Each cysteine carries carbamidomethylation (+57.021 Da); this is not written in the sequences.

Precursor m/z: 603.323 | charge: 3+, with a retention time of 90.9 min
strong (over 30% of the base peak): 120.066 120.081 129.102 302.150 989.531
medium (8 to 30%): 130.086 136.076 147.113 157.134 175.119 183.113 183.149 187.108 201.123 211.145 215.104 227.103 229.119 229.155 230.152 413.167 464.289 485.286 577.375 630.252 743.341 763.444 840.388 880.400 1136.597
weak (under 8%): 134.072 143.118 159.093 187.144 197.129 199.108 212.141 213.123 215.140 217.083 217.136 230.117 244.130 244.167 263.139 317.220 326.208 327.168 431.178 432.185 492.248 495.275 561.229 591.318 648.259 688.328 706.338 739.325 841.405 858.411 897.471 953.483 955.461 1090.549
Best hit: IDVDTKFPEADIFGLK
Posterior probability: 99%
Also possible: none in contention
Molecular formula: C84H130N18O26; Calculated monoisotopic mass: 1806.9404 Da; Bonds covered: 8 of 15; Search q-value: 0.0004; Neutral mass: 1806.947 Da
Labelled peaks:
120.081	Imm-F
129.102	y1-H2O
130.086	y1-NH3
147.113	y1
201.123	a2
229.119	b2
317.220	y3
413.167	internal PEAD
431.178	internal DVDT
464.289	y4
492.248	internal DTKF
495.275	y9 2+
577.375	y5
763.444	y7
989.531	y9
1136.597	y10

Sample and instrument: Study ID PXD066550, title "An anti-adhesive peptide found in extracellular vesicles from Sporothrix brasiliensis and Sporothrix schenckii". The sample was obtained from Sporothrix sp. Digestion protease: trypsin. Fragment spectra were generated by HCD and measured on Orbitrap Exploris 480.